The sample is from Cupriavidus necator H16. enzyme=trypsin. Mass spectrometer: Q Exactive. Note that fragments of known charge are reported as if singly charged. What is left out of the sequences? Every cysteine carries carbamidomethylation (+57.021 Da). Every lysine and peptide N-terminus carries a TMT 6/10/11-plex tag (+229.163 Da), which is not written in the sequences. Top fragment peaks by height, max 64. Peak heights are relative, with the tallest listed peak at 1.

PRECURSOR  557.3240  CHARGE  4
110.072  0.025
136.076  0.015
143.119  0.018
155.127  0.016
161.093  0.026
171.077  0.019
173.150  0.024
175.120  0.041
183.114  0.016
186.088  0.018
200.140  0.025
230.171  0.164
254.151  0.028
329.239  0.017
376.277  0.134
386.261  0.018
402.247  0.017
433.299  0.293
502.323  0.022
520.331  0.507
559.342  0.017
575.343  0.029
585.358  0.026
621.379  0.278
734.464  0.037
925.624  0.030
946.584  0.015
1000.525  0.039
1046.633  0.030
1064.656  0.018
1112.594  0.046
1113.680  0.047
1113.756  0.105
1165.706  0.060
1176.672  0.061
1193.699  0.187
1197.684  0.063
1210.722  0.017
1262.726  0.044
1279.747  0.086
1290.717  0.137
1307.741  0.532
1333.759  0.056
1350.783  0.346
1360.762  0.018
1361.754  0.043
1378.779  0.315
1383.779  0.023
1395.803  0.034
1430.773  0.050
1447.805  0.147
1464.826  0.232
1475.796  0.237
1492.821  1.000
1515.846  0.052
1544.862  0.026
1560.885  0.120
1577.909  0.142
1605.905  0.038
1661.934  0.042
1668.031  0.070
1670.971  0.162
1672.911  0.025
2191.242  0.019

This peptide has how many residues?
17 residues.

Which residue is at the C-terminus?
The residue is lysine (K).

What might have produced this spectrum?
- VRPRPAGTENANLTSGK	99%

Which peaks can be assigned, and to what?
{"376.28": "y1 +K", "433.30": "y2 +G", "520.33": "y3 +S", "621.38": "y4 +T", "734.46": "y5 +L", "329.24": "b1 +V", "1064.66": "b8", "1193.70": "b9 +E", "1307.74": "b10 +N", "1378.78": "b11 +A", "1492.82": "b12 +N", "1605.91": "b13 +L", "502.32": "y3-H2O", "946.58": "b7-NH3", "1176.67": "b9-NH3", "1290.72": "b10-NH3", "1360.76": "b11-H2O", "1361.75": "b11-NH3", "1475.80": "b12-NH3", "1165.71": "a9", "1279.75": "a10", "1350.78": "a11", "1464.83": "a12", "1577.91": "a13", "186.09": "int NA", "230.17": "intact tag"}

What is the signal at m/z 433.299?
m/z 433.299 is identified as y2, representing the last 2 residues (GK), charge 1+.